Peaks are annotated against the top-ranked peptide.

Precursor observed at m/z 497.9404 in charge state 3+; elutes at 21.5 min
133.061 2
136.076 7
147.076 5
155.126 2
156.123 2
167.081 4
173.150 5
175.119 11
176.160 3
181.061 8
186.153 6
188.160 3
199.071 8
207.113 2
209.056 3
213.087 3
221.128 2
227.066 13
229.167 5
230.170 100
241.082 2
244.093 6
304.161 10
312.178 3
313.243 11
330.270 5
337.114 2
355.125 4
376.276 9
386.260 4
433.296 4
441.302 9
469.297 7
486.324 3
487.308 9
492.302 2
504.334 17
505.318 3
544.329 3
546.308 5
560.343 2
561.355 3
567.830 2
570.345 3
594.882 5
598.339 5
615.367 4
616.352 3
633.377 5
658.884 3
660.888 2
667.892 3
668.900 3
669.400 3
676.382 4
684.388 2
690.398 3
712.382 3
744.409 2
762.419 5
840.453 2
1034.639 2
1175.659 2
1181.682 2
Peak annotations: y1 +Q (147.076), y2 +K[+229.1629] (504.334), y3 +E (633.377), y4 +E (762.419), y5^2+ +K[+229.1629] (560.343), y2-H2O (486.324), y2-NH3 (487.308), y3-H2O (615.367), y3-NH3 (616.352), y4-H2O (744.409), b2-H2O (227.066), b3-H2O (355.125), b4-H2O (712.382), tag ion (230.170)
Likeliest peptide: EDQK[+229.1629]EEK[+229.1629]Q (99%)
Monoisotopic mass: 1490.7982 Da
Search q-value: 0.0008
Protein match: Stress-70 protein, mitochondrial (Hspa9, P38647)
Measured neutral mass: 1490.799 Da

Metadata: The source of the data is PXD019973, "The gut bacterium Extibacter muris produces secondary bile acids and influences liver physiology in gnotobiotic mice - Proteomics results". Species sampled: Mus musculus. Sample details: material: liver. The sample was digested using trypsin. Note that the instrument was Q Exactive HF.